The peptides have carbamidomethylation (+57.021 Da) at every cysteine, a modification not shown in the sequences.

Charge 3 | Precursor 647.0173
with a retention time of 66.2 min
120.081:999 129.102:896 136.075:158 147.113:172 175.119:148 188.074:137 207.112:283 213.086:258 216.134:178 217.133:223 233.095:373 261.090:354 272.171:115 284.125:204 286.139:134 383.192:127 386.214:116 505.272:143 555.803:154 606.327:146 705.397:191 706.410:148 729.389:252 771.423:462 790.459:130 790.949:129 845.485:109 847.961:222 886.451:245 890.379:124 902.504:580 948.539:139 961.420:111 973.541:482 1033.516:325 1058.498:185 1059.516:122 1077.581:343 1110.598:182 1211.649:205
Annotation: [(120.081, "immonium F"), (175.119, "y1"), (213.086, "internal PD"), (217.133, "a2"), (284.125, "internal PDA"), (286.139, "internal DAV"), (383.192, "internal PDAV"), (386.214, "y4-H2O"), (505.272, "y5"), (555.803, "y12^2"), (606.327, "y13^2"), (705.397, "y15^2"), (845.485, "y9"), (847.961, "y18^2"), (902.504, "y10"), (973.541, "y11"), (1110.598, "y12"), (1211.649, "y13")]
Potential peptides:
  FPDAVVVTHAGGGLITGTAR - 50%
  FPDAVVVTHAGGGLLTGTAR - 50%
Leucine and isoleucine cannot be told apart here.
Neutral mass: 1938.030 Da

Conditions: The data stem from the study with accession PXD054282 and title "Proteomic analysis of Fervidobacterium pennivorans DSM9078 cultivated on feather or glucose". The sample under study is from Fervidobacterium pennivorans DSM 9078. Recorded for this sample: strain: DSM 9078; genome: CP003260. The protease here was trypsin. Analysis was carried out on Orbitrap Exploris 480.